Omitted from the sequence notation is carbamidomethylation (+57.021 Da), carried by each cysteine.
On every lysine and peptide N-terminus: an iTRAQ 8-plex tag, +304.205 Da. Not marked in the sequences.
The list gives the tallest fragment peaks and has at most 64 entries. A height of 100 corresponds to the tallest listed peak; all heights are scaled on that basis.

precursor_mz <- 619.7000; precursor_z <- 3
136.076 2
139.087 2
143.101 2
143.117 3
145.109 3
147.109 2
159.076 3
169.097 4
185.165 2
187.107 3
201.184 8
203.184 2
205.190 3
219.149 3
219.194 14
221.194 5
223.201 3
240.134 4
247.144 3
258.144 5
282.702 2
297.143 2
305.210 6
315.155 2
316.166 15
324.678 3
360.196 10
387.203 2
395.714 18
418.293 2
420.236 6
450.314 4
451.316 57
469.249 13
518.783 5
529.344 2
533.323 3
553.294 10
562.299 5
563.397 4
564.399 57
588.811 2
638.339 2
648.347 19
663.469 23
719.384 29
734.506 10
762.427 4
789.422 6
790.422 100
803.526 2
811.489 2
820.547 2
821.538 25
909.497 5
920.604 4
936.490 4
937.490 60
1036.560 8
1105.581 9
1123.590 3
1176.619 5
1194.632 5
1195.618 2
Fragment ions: y1+ at 451.316, y2+ at 564.399, y2++ at 282.702, y3+ at 663.469, y4+ at 734.506, y5+ at 821.538, y6+ at 920.604, b1+ at 420.236, b2+ at 533.323, b3+ at 648.347, b4+ at 719.384, b5+ at 790.422, b6+ at 937.490, b7+ at 1036.560, b8+ at 1123.590, b9+ at 1194.632, y5-H2O+ at 803.526, b8-H2O+ at 1105.581, b9-H2O+ at 1176.619, a5+ at 762.427, a6+ at 909.497, int. SA at 159.076, int. VS-H2O at 169.097, int. VS at 187.107, int. FV-CO at 219.149, int. VSA-H2O at 240.134, int. FV at 247.144, int. VSA at 258.144, whole tag at 305.210
Peptide call: DLDAAFVSAVLK, high
Monoisotopic mass: 1856.0869 Da; Mass error: -4.7 ppm; Share of listed intensity explained: 74%; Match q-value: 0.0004; Source protein: Alanine--tRNA ligase (PHATRDRAFT_15186, B7G7J0); Residues: 787-798; Protein's organism: Phaeodactylum tricornutum; Residues whose order the peaks leave open: none

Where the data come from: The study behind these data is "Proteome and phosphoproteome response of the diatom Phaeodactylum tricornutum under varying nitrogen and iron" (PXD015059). This sample is of Phaeodactylum tricornutum origin. Sample details: material: cells. Proteolysis: trypsin. Spectrometer: LTQ Orbitrap Velos.